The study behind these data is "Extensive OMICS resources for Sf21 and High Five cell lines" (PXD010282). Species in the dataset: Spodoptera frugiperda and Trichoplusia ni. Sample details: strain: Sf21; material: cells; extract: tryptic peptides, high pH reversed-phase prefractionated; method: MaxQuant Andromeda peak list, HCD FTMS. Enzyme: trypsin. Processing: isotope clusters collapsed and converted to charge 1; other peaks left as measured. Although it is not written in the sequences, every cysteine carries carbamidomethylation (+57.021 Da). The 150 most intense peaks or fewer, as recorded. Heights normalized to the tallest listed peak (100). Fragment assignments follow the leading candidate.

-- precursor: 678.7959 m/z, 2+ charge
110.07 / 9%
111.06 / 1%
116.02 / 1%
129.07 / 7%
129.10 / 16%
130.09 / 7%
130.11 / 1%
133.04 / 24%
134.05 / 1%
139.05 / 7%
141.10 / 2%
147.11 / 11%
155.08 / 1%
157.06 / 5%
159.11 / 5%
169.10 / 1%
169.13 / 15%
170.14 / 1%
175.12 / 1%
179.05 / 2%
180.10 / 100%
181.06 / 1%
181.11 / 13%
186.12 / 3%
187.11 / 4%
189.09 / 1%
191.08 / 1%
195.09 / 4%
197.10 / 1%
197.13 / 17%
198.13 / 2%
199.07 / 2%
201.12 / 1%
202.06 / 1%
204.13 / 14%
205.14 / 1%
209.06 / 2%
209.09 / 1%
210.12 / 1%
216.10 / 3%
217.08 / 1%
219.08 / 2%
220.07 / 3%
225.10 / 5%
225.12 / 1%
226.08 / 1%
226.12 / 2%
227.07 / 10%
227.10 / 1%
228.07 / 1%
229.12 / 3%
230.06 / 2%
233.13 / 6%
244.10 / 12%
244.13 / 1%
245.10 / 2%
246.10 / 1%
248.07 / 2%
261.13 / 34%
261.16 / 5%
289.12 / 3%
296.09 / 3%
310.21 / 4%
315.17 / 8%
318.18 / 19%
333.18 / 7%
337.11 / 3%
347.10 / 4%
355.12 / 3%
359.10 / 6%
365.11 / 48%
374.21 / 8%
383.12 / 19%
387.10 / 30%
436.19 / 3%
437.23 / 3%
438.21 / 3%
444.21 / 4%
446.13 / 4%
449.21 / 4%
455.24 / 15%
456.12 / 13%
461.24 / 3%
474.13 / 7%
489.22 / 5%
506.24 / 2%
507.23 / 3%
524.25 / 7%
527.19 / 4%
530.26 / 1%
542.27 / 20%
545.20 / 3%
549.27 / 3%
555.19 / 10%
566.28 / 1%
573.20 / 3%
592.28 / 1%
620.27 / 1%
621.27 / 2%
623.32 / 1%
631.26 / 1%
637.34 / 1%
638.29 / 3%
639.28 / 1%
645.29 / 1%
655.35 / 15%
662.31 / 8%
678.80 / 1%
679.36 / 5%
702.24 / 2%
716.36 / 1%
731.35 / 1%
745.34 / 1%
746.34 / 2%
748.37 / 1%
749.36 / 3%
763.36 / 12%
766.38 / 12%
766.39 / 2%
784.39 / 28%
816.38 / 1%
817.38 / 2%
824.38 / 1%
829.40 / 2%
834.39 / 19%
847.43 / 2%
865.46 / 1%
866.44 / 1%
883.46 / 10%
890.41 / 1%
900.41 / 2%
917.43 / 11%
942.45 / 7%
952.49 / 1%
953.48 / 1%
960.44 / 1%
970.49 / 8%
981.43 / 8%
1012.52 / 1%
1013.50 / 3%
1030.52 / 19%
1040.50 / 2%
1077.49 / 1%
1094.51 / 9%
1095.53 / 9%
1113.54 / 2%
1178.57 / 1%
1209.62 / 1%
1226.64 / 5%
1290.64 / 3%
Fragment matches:
ion	m/z
imm H	110.07
y1-H2O	129.10
y1-NH3	130.09
y1-H2O iso1	130.11
imm C(cam)	133.04
imm C(cam) iso1	134.05
y1	147.11
a2	199.07
b2-H2O	209.06
b2	227.07
b2 iso1	228.07
y2-NH3	244.13
y2	261.16
y3	318.18
a3	359.10
b3	387.10
y4-H2O	437.23
y4-NH3	438.21
a4	446.13
y4	455.24
b4-H2O	456.12
b4	474.13
y5	542.27
a5	545.20
b5-H2O	555.19
b5	573.20
y6-H2O	637.34
y6	655.35
precursor 2+	678.80
b6	702.24
y7-H2O	766.39
y7	784.39
y8-NH3	866.44
y8	883.46
y9-H2O	952.49
y9	970.49
Proposed peptide: (-17.03)-QDCSVELSHGNK
P(correct): 99%
Molecular formula: C54H85N17O22S; Monoisotopic mass: 1355.5776 Da; Matched intensity: 32%; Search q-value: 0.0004; Residues whose order the peaks leave open: Q1-D2